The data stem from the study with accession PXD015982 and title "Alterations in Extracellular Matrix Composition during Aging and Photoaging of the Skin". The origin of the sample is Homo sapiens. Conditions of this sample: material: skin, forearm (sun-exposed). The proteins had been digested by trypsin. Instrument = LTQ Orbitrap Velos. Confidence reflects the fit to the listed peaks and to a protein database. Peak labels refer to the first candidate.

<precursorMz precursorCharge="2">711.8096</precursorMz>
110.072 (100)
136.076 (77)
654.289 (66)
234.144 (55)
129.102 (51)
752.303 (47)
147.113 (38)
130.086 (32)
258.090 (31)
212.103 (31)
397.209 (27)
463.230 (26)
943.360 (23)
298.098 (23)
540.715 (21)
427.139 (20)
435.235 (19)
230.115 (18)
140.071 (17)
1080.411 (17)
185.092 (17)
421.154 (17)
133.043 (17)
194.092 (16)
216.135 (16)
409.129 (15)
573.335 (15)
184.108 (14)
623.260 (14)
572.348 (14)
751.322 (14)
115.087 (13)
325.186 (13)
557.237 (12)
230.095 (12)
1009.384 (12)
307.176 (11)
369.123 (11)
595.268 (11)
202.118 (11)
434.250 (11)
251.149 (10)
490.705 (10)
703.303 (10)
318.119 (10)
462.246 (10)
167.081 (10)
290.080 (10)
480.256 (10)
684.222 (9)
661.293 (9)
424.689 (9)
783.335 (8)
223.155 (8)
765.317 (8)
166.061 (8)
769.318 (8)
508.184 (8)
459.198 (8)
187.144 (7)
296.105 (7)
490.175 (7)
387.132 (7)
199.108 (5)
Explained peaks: y1 +K at 147.11 | y2 +S at 234.14 | y3 +Y at 397.21 | y4 +C[Carbamidomethyl] at 557.24 | y5 +P at 654.29 | y6 +E at 783.34 | y7 +C[Carbamidomethyl] at 943.36 | y8 +H at 1080.41 | y8++ at 540.72 | b2 +QT at 230.12 | b4 +IH at 480.26 | b6 +C[Carbamidomethyl]E at 769.32 | y1-H2O at 129.10 | y1-NH3 at 130.09 | y2-H2O at 216.14 | y6-H2O at 765.32 | b2-H2O at 212.10 | b3-H2O at 325.19 | b4-H2O at 462.25 | b4-NH3 at 463.23 | b5-NH3 at 623.26 | b6-H2O at 751.32 | b6-NH3 at 752.30 | b7-H2O++ at 424.69 | b8-NH3 at 1009.38 | a2 at 202.12 | prec-NH3++ at 703.30 | internal IH-CO at 223.16 | internal PC[Carbamidomethyl]-CO at 230.10 | internal IH at 251.15 | internal PC[Carbamidomethyl] at 258.09 | internal C[Carbamidomethyl]E at 290.08 | internal HC[Carbamidomethyl] at 298.10 | internal C[Carbamidomethyl]EP-H2O at 369.12 | internal C[Carbamidomethyl]EP at 387.13 | internal HC[Carbamidomethyl]E-H2O at 409.13 | internal PC[Carbamidomethyl]Y at 421.15 | internal HC[Carbamidomethyl]E at 427.14 | internal PC[Carbamidomethyl]YS at 508.18 | immonium H at 110.07 | immonium C(cam) at 133.04 | immonium Y at 136.08
Interpretation: QTIHC[Carbamidomethyl]EPC[Carbamidomethyl]YSK (confidence 0.99)
PTMs: carbamidomethylation on C5 and carbamidomethylation on C8 | Molecular formula: C59H91N17O20S2 | Calculated mass: 1421.6068 Da | From protein: Sciellin (SCEL, O95171) | Taxon: Homo sapiens | Order taken from the database: Q1-T2